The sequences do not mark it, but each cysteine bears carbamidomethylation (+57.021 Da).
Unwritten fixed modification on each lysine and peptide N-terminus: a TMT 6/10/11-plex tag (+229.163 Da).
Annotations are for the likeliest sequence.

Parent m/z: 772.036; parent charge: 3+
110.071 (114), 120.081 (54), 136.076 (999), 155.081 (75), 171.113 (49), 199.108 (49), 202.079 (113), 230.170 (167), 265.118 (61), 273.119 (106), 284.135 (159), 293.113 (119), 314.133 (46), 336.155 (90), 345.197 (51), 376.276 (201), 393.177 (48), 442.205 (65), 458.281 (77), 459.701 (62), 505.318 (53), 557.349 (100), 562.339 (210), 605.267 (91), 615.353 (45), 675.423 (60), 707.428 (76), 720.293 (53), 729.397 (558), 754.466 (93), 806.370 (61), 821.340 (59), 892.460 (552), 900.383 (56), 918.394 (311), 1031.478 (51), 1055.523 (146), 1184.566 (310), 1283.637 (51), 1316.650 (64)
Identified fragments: y(2) 284.14, y(4) 442.21, y(5) 605.27, y(6) 720.29, y(7) 821.34, y(8) 918.39, y(8)^2 459.70, y(9) 1031.48, b(1) 345.20, b(2) 458.28, b(3) 557.35, b(5) 729.40, b(6) 892.46, b(7) 1055.52, b(8) 1184.57, b(9) 1283.64, y(8)-H2O 900.38, int. PT-CO 171.11, int. PT 199.11, int. YE-CO 265.12, int. YE 293.11, int. PTD 314.13, imm H 110.07, imm Y 136.08, whole tag 230.17
Call: DIVGDYYEVLPTDYGTHQ
Match probability: 90%
Other candidates: n/a
Formula: C102[13C]4H153N22[15N]O35; Calculated mass: 2313.1004 Da; Explained intensity: 76%; Protein: GNAT family N-acetyltransferase (EU348_10545, A0A411DMJ9); Position in protein: 690-707; Observed mass: 2313.086 Da; Cleavage: one end was not made by the enzyme

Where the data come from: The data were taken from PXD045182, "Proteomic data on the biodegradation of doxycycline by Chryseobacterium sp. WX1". Source species: Chryseobacterium sp. P567. Experimental condition: strain: WX1; material: cells; time: 24 h; medium: doxycycline degradation medium. Proteolysis was carried out with trypsin. The instrument was Orbitrap Exploris 480, and the fragmentation method was HCD.